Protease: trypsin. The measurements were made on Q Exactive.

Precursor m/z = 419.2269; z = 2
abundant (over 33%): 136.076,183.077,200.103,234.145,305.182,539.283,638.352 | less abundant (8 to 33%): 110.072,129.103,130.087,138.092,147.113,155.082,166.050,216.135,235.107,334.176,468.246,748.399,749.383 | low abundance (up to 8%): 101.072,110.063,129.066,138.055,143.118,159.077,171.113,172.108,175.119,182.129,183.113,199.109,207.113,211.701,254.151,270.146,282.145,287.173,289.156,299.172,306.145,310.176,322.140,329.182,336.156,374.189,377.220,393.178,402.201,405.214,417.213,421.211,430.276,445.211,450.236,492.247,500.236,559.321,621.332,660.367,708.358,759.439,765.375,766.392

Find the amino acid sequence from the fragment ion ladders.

In neutral form, the 2+ precursor at m/z 419.2269 has a mass of 836.439 Da.

With water plus a proton (19.018) as the starting point, the y ladder from the C-terminus reads:
y1 147.113: +128.095 = K
y2 234.145: +87.032 = S
y3 305.182: +71.037 = A
y4 468.246: +163.064 = Y
y5 539.283: +71.037 = A
y6 638.352: +99.069 = V
Subtract the last y ion from the whole peptide (MH+): 199.09 = a gap (could be A + Q, in either order)

The b-ion series, read from the N-terminus, with a start of 1.007 (one proton):
b2 200.103: +199.096 = a gap (could be A + Q, in either order)
b3 299.172: +99.069 = V

Putting the steps together: [199.096 Da]VAYASK. This is not a full sequence.

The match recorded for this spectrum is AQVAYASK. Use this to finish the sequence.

199.096 = AQ (calculated 199.096)
Whole peptide: calculated 836.439 Da, measured 836.439.

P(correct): 99%
Peak annotations:
b2	200.10
y6	638.35
b2-NH3	183.08
y5	539.28
y2	234.15
y3	305.18
imm(Y)	136.08
y4	468.25
y1	147.11
y1-H2O	129.10
VAY internal	334.18
y7-NH3	749.38
AY internal	235.11
y2-H2O	216.14
y7-H2O	748.40
y1-NH3	130.09
AY-CO internal	207.11
a2	172.11
AYA internal	306.15
VA internal	171.11
VAYA internal	405.21
b3	299.17
b3-NH3	282.15
y3-H2O	287.17
YAS internal	322.14
imm(Q)	101.07
AS internal	159.08
VA-CO internal	143.12
AYAS internal	393.18
y5++	270.15
y4-H2O	450.24